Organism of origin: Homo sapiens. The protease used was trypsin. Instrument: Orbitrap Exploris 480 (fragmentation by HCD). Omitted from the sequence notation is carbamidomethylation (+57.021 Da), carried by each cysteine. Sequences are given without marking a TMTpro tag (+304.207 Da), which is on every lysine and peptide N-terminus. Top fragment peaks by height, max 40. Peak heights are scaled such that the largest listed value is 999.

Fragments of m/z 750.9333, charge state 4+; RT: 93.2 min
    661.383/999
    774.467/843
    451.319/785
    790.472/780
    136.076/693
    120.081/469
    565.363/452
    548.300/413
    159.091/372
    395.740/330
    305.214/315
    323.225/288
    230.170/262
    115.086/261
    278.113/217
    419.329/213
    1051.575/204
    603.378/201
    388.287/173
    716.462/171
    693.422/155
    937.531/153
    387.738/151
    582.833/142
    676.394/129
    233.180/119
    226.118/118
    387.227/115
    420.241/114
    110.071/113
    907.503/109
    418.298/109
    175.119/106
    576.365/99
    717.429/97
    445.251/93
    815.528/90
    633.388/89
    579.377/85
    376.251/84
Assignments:
451.319,y1 +K
565.363,y2 +N
693.422,y3 +Q
790.472,y4 +P
395.740,y4(2+)
420.241,b1 +D
548.300,b2 +Q
661.383,b3 +L
774.467,b4 +I
937.531,b5 +Y
1051.575,b6 +N
676.394,y3-NH3
387.227,y4-NH3(2+)
633.388,a3
226.118,internal-PQ
278.113,internal-YN
576.365,internal-KE[+14.0157]
136.076,immonium Y
305.214,tag ion
Candidate: DQLIYNLLKE[+14.0157]EQTPQNK
Chance of being right: 0.45
Could also be: DQLIYNLLKEE[+14.0157]QTPQNK [0.45]
The doubt is over which residue is modified.
Protein match: L-lactate dehydrogenase A chain (LDHA, P00338)
Taxon: Homo sapiens
Observed mass: 2999.704 Da